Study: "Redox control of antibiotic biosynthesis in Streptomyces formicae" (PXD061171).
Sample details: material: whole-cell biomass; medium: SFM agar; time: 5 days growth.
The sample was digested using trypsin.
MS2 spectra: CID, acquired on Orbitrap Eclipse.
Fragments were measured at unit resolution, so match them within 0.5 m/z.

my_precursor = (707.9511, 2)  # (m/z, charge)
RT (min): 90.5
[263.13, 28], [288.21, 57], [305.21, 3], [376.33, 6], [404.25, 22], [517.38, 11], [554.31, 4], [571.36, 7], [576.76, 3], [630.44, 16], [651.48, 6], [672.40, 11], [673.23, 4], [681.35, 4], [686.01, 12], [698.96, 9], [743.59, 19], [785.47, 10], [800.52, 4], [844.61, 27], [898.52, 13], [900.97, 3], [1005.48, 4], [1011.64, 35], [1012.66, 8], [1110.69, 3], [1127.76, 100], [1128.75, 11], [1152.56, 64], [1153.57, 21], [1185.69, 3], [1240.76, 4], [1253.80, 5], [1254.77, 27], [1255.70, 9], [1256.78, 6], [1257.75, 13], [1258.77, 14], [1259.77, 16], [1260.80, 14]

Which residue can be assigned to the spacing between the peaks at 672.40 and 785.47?
They sit 113.07 apart, and that matches leucine or isoleucine (L/I) (residue mass 113.08).

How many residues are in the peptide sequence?
Its length is 10 residues.

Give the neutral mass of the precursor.
M = (m/z − 1.00728) × 2 = 1413.888 Da.

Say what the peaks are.
y2 288.21
a1 376.33
b1 404.25
b2 517.38
y5-NH3 554.31
y5 571.36
b3 630.44
y6 672.40
y6 M+1 673.23
parent-H2O++ 698.96
b4 743.59
y7 785.47
b5 844.61
y8 898.52
y9 1011.64
b7 1012.66
b8-NH3 1110.69
b8 1127.76
b8 M+1 1128.75
b9 1240.76

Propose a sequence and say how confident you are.
(+304.21)-VLLLTPADLR
P(correct): 0.99
Other possibilities: none